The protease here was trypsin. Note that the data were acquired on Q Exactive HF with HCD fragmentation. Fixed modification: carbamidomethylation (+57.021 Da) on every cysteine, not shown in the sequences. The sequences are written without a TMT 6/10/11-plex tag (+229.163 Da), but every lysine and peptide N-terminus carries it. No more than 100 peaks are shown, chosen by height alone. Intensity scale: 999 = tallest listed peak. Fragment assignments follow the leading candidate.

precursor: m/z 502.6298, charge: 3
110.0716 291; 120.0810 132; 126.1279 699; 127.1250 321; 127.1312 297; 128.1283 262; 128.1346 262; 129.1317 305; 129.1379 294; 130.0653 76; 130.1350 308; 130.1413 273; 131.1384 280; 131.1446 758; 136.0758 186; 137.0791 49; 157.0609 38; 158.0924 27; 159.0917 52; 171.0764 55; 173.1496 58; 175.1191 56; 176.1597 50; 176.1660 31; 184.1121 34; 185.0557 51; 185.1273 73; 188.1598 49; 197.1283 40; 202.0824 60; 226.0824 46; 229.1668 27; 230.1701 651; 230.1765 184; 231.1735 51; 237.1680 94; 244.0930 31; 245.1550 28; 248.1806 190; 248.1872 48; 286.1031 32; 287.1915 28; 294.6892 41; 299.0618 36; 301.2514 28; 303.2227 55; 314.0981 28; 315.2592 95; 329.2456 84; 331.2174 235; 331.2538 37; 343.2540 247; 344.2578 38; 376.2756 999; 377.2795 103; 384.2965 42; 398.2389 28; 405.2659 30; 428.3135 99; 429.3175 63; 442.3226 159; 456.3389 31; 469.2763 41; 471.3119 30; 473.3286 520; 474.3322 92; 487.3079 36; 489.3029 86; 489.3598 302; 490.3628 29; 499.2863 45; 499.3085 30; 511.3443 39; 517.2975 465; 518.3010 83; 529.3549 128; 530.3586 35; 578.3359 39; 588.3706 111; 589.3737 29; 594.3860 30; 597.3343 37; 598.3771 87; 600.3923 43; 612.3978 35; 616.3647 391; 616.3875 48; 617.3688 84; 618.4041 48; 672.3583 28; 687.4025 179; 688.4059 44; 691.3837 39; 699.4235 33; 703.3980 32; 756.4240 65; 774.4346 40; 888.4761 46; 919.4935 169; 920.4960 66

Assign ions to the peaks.
126.1279 tag reporter, 127.1250 tag reporter, 127.1312 tag reporter, 128.1283 tag reporter, 128.1346 tag reporter, 129.1317 tag reporter, 129.1379 tag reporter, 130.1350 tag reporter, 130.1413 tag reporter, 131.1384 tag reporter, 131.1446 tag reporter, 159.0917 imm. W, 230.1701 tag ion, 231.1735 tag ion 13C, 303.2227 a1, 331.2174 b1, 376.2756 y1, 377.2795 y1 13C, 489.3029 a2, 489.3598 y2, 490.3628 y2 13C, 499.2863 b2-H2O, 517.2975 b2, 518.3010 b2 13C, 588.3706 a3, 589.3737 a3 13C, 600.3923 y3-H2O, 616.3647 b3, 617.3688 b3 13C, 618.4041 y3, 687.4025 b4, 688.4059 b4 13C, 756.4240 b5-H2O, 774.4346 b5, 888.4761 b6

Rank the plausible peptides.
TWVASNEIK (firm)

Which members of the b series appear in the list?
b1, b2, b3, b4, b5 and b6.

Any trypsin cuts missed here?
The peptide contains none.